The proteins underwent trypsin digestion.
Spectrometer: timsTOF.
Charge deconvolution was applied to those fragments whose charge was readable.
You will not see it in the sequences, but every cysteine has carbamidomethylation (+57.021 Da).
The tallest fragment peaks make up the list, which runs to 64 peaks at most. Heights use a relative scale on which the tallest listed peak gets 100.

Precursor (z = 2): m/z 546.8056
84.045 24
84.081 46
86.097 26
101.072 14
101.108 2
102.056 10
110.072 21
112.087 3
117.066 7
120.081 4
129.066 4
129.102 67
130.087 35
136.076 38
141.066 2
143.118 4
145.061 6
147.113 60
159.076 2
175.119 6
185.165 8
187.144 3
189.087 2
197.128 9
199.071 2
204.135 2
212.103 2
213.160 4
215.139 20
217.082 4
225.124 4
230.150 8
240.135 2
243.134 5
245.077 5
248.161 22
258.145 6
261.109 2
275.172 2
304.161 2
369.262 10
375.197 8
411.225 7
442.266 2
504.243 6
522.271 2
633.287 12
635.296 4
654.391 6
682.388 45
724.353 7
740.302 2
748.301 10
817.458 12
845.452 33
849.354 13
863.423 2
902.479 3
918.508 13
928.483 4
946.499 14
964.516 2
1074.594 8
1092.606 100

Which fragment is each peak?
1092.61 is parent | 129.10 is y1-H2O | 147.11 is y1 | 84.08 is immonium K-NH3 | 682.39 is b6 | 136.08 is immonium Y | 130.09 is y1-NH3 | 845.45 is b7 | 86.10 is immonium L/I | 84.05 is immonium E-H2O | 248.16 is y2 | 946.50 is b8 | 918.51 is a8 | 817.46 is a7 | 369.26 is b3 | 102.06 is immonium E | 185.17 is a2 | 230.15 is y2-H2O | 724.35 is y6 | 411.23 is y3 | 654.39 is a6 | 928.48 is b8-H2O | 213.16 is b2 | 112.09 is immonium R-NH3 | 101.11 is immonium K | 863.42 is y7-NH3

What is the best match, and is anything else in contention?
VLRPSEYTK
P(correct): 0.99

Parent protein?
Synaptotagmin-like protein 4 (Sytl4, Q9R0Q1), residues 266 to 274.